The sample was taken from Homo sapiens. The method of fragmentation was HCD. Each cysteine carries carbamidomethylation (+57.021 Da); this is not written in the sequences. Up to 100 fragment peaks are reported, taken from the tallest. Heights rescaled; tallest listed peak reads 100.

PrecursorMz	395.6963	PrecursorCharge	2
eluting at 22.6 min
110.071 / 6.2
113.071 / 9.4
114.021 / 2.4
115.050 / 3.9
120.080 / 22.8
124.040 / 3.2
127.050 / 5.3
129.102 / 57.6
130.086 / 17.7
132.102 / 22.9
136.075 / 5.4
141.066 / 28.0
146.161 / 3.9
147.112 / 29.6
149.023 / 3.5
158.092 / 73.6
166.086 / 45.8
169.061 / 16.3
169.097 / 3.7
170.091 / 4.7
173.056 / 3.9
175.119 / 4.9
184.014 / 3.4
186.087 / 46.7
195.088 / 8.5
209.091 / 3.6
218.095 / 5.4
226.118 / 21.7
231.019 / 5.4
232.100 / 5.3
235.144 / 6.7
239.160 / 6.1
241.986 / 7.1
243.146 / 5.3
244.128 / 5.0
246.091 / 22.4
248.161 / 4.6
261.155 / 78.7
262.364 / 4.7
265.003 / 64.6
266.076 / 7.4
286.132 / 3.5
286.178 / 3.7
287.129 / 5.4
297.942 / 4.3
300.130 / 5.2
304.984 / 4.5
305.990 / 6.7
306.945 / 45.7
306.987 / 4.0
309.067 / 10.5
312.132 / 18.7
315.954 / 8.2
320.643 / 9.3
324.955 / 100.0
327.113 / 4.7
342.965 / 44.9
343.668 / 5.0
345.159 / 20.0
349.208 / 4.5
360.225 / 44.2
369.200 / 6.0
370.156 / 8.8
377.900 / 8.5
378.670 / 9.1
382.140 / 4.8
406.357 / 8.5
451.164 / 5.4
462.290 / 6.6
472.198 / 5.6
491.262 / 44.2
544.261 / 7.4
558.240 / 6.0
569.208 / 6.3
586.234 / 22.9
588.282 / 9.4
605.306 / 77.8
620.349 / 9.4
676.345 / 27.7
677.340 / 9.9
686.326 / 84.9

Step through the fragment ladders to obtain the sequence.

Neutral mass 789.378 Da (precursor m/z 395.6963, 2+).

y ladder, read from the C-terminal end, beginning with water plus a proton (19.018):
y1 147.112: +128.094 = K
y2 261.155: +114.043 = N
y3 360.225: +99.070 = V
y4 491.262: +131.037 = M
y5 605.306: +114.044 = N
y6 676.345: +71.039 = A
Final y -> MH+: 114.04 = N

b series, read from the N-terminus, beginning at a proton (1.007):
b2 186.087: +185.080 = perhaps A + N, or G + Q (order unknown)
b3 300.130: +114.043 = N

So the match is NANMVNK, and its mass works out to 789.380 Da.

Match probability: 99%
Fragment ions: 129.102 (y(1)-H2O), 130.086 (y(1)-NH3), 147.112 (y(1)), 158.092 (a(2)), 169.061 (b(2)-NH3), 186.087 (b(2)), 243.146 (y(2)-H2O), 244.128 (y(2)-NH3), 261.155 (y(2)), 300.130 (b(3)), 345.159 (int NMV), 360.225 (y(3)), 491.262 (y(4)), 588.282 (y(5)-NH3), 605.306 (y(5)), 676.345 (y(6))